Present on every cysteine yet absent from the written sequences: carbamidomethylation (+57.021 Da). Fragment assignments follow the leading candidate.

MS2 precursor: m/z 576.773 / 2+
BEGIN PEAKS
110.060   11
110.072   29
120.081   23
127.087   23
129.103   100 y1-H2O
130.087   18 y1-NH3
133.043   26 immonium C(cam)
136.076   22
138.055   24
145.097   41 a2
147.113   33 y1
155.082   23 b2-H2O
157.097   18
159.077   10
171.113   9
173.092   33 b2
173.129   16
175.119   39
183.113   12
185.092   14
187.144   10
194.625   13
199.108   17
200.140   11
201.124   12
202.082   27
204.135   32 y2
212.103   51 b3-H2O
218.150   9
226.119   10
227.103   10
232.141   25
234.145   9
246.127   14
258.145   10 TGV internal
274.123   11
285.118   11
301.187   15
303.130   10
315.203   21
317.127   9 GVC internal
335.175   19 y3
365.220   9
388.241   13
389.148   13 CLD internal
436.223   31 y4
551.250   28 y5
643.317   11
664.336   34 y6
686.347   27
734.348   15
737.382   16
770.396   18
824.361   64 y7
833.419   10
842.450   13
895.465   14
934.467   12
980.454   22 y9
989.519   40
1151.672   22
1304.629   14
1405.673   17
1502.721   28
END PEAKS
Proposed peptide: ATGVCLDTMGK - near certain, 99%
Modifications: only the fixed ones; Formula: C46H81N13O17S2; Calculated monoisotopic mass: 1151.5315 Da; Backbone bonds with an ion: 8 of 10; Stretches of unproven order: A1-T2, G3-V4

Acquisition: Organisms in this study: Spodoptera frugiperda and Trichoplusia ni. The sample: strain: Sf21; material: cells; extract: tryptic peptides, high pH reversed-phase prefractionated; method: MaxQuant Andromeda peak list, HCD FTMS. Peptides were produced with trypsin as the protease. Fragments with a clear isotope pattern were recalculated as singly charged ions.